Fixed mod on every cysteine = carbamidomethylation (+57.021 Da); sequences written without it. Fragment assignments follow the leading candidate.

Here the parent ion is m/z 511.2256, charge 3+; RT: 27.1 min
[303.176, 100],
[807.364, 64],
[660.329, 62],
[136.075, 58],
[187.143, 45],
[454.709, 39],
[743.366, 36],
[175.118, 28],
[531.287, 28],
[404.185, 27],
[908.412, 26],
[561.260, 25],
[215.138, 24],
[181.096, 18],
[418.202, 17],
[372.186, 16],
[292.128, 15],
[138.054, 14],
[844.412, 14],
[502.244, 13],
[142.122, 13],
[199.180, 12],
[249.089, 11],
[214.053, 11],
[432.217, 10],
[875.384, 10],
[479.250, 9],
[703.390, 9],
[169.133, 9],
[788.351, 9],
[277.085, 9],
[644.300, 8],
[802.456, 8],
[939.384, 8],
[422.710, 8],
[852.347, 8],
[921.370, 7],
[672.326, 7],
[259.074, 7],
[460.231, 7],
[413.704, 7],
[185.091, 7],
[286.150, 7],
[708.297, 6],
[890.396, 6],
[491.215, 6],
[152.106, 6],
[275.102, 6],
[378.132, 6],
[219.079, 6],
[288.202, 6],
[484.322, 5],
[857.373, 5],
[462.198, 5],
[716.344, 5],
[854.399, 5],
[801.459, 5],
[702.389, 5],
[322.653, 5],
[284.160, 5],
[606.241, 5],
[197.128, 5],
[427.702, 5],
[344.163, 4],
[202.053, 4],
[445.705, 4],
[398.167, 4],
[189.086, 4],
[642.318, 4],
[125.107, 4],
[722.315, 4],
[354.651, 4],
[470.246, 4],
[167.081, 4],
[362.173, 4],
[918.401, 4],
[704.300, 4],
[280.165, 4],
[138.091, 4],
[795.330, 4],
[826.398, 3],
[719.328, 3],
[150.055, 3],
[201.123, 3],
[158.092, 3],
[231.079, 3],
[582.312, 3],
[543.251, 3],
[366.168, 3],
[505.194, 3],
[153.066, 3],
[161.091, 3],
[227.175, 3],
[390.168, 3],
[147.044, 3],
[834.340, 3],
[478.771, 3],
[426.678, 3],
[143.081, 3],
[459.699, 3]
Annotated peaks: 175.118 (y1), 303.176 (y2), 432.217 (y3), 561.260 (y4), 708.297 (y5), 354.651 (y5^2+), 795.330 (y6), 398.167 (y6^2+), 852.347 (y7), 426.678 (y7^2+), 939.384 (y8), 292.128 (b2), 158.092 (y1-17), 286.150 (y2-17), 543.251 (y4-18), 644.300 (y5-64), 322.653 (y5-64^2+), 366.168 (y6-64^2+), 788.351 (y7-64), 834.340 (y7-18), 875.384 (y8-64), 921.370 (y8-18), 275.102 (b2-17), 462.198 (b4-18), 719.328 (b7-18), 136.075 (immonium Y)
Peptide: YQSTLSGSM(ox)EEQR - firm
Mods: oxidation on M9; Molecular formula: C61H98N18O26S; Calculated monoisotopic mass: 1530.6620 Da; Matched intensity: 31%; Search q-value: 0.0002; Order not shown by the fragments: Y1-Q2, S3-L5

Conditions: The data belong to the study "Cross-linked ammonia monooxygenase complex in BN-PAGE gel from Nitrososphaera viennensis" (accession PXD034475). The material is from Nitrososphaera viennensis EN76. Sample details: strain: EN76; material: membrane protein complex (ammonia monooxygenase band); treatment: DSSO cross-linking; medium: freshwater medium with ammonium chloride and pyruvate, continuous culture; extract: DDM membrane extract, BN-PAGE band 7. Cleavage enzyme: trypsin. Acquisition details: instrument Q Exactive HF, fragmentation HCD.